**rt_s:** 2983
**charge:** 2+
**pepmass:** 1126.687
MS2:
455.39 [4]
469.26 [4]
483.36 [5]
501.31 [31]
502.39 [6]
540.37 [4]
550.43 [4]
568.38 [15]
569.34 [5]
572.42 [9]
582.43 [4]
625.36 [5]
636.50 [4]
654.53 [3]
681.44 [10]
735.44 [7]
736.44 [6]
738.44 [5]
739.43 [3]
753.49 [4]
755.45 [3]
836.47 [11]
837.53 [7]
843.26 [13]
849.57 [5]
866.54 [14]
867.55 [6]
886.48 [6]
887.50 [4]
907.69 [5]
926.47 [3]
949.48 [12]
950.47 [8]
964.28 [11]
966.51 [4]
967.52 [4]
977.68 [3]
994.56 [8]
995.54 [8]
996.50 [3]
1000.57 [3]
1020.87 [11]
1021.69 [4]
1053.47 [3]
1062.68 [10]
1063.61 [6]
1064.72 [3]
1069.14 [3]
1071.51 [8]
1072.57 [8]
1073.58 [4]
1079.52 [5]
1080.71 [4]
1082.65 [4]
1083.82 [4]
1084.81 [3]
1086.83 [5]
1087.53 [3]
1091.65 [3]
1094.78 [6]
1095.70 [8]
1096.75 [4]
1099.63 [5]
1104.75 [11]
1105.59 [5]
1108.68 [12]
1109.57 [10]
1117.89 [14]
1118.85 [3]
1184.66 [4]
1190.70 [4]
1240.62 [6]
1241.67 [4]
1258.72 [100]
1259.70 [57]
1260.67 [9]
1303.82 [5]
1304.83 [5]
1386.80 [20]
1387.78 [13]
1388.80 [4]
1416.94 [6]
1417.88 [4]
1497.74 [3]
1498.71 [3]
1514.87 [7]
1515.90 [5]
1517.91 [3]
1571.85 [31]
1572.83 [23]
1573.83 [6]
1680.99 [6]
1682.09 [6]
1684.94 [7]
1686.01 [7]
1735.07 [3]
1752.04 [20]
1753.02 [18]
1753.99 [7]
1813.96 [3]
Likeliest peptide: LVILEIGQKPVILTYAPGTVK (0.99)
Formula: C107H182N24O28 | Calculated mass: 2251.3555 Da | Explained intensity: 71% | Bonds covered: 15 of 20 | Order taken from the database: L1-V2, P17-K21
Peaks accounted for: y5 = 501.31, y6 = 572.42, y7 = 735.44, y8 = 836.47, y9 = 949.48, y10 = 1062.68, y12 = 1258.72, y13 = 1386.80, y14 = 1514.87, y15 = 1571.85, y16 = 1684.94, y16(2+) = 843.26, y17 = 1813.96, y18(2+) = 964.28, y19(2+) = 1020.87, b5 = 568.38, b6 = 681.44, b7 = 738.44, b8 = 866.54, b9 = 994.56, b10 = 1091.65, b11 = 1190.70, b12 = 1303.82, b13 = 1416.94, b14 = 1517.91, b15 = 1680.99, b16 = 1752.04, y5-H2O = 483.36, b5-H2O = 550.43, b8-NH3 = 849.57, b9-NH3 = 977.68, b16-NH3 = 1735.07, a5 = 540.37, precursor-H2O(2+) = 1117.89, y5 iso1 = 502.39, b5 iso1 = 569.34, y8 iso1 = 837.53, b8 iso1 = 867.55, y9 iso1 = 950.47, y10 iso1 = 1063.61, y12 iso1 = 1259.70, b12 iso1 = 1304.83, y13 iso1 = 1387.78, b13 iso1 = 1417.88, y14 iso1 = 1515.90, y15 iso1 = 1572.83, b15 iso1 = 1682.09, y16 iso1 = 1686.01, b16 iso1 = 1753.02

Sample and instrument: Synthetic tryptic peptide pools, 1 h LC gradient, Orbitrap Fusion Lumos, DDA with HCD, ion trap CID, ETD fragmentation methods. Recorded for this sample: run type: standard; material: synthetic tryptic peptide pool. Ions fragmented via CID. Fragment m/z values are accurate only to about 0.5. Material: synthetic peptides.